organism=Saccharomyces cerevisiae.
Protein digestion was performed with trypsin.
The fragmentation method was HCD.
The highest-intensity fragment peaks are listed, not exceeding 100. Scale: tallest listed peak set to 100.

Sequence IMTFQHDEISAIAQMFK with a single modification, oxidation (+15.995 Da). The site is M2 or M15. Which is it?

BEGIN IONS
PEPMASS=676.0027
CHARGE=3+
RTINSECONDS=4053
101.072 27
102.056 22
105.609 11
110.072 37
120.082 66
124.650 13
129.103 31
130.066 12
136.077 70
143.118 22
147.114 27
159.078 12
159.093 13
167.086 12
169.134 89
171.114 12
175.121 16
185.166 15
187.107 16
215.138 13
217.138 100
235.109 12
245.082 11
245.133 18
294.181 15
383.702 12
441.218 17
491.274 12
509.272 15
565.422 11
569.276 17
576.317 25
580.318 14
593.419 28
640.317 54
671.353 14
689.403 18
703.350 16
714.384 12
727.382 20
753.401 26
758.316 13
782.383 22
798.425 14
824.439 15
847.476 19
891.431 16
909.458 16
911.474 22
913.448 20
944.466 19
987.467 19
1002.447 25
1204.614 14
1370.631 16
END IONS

The modification is located at M15, i.e. IMTFQHDEISAIAQM(ox)FK. Take y5 at 640.317, y6 at 753.401 and b8 at 1002.447: this evidence fits M15 and not M2.

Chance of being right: 99%
Marked peaks:
* 147.114 = y1 +K
* 294.181 = y2 +F
* 441.218 = y3 +M(ox)
* 569.276 = y4 +Q
* 640.317 = y5 +A
* 753.401 = y6 +I
* 824.439 = y7 +A
* 911.474 = y8 +S
* 703.350 = y12²⁺
* 891.431 = y15²⁺ +TFQ
* 245.133 = b2 +IM
* 1002.447 = b8
* 129.103 = y1-H2O
* 576.317 = y5-CH4SO
* 689.403 = y6-CH4SO
* 847.476 = y8-CH4SO
* 217.138 = a2
* 101.072 = immonium Q
* 102.056 = immonium E
* 110.072 = immonium H
* 120.082 = immonium F